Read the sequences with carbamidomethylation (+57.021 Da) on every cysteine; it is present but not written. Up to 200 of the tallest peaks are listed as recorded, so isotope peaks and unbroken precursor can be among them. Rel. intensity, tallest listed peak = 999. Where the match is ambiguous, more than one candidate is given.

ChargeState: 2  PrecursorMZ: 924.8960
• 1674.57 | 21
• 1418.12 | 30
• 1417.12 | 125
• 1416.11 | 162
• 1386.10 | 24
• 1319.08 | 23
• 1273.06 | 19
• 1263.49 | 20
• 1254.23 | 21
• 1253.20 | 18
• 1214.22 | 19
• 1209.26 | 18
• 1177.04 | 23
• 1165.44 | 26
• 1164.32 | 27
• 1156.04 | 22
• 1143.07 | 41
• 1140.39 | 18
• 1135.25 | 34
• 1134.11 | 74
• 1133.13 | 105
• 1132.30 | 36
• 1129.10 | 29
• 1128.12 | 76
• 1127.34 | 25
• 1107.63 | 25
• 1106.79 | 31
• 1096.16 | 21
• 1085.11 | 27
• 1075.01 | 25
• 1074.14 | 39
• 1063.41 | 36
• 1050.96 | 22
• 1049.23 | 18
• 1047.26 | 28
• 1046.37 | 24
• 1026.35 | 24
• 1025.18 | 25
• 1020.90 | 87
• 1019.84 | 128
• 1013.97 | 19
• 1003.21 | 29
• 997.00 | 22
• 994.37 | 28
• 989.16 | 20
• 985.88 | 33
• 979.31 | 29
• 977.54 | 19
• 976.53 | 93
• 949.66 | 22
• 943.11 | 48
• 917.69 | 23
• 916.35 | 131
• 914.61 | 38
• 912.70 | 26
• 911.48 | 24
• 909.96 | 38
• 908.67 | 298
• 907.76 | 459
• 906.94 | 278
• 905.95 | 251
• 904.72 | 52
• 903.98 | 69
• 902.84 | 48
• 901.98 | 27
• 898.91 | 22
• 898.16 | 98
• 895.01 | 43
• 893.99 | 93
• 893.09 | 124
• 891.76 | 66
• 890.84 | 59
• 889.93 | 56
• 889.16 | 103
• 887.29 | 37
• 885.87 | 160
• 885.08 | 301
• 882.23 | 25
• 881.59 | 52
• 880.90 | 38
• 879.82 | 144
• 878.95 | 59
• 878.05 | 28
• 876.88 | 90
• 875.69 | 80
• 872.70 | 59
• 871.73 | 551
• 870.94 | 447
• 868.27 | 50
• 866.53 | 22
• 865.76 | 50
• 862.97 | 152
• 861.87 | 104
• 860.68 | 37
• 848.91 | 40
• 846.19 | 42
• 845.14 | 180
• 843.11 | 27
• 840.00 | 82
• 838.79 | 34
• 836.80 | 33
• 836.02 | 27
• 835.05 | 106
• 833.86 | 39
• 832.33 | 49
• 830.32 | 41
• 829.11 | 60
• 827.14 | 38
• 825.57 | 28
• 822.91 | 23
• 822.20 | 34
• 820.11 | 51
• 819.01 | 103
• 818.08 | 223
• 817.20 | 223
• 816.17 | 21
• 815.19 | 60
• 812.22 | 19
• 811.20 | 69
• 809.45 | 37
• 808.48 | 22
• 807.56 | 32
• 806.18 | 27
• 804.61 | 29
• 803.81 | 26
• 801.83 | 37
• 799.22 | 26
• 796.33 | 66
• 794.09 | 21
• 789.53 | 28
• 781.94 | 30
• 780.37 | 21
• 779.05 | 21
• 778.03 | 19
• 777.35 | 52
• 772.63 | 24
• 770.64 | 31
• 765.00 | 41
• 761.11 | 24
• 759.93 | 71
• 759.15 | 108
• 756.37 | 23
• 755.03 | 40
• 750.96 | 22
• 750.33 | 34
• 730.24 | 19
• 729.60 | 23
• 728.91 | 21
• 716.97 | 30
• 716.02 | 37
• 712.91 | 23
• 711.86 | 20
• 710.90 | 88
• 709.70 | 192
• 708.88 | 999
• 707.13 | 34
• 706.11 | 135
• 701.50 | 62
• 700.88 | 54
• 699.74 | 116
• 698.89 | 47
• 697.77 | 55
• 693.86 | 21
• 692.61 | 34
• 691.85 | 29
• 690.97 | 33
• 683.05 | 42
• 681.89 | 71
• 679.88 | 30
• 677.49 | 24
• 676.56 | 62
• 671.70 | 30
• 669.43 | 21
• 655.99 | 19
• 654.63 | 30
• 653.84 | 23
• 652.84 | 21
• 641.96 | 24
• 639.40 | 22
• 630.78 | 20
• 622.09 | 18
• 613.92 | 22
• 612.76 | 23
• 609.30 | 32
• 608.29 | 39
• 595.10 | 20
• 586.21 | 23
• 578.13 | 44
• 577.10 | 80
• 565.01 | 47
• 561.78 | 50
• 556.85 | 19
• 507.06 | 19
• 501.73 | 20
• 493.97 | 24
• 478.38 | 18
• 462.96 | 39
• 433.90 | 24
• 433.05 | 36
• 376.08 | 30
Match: TDDTPGELNAEENSSNR
Confidence: confident, 99%
Other candidates: n/a
Modifications: none
Calculated monoisotopic mass: 1847.7769 Da
Precursor mass error: +0.3 ppm
Matched intensity: 23%
Backbone bonds with an ion: 10 of 16
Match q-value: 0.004
Precursor neutral mass: 1847.777 Da
Fragment ions:
- 376.08: y3
- 462.96: y4
- 577.10: y5
- 699.74: y13-H2O^2+
- 706.11: y6
- 707.13: y6 M+1
- 708.88: y13^2+
- 716.02: b7
- 759.15: y14^2+
- 817.20: y7-H2O or y15^2+
- 818.08: y7-NH3
- 819.01: y7-NH3 M+1
- 829.11: b8
- 835.05: y7
- 836.02: y7 M+1
- 889.16: y8-NH3
- 905.95: y8
- 943.11: b9
- 1133.13: y10
- 1134.11: y10 M+1
- 1254.23: b12-H2O

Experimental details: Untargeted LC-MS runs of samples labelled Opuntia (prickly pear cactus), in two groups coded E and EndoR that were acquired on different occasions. The sample was digested using trypsin. The method of fragmentation was CID. The fragment scans are low resolution (about ±0.5 m/z).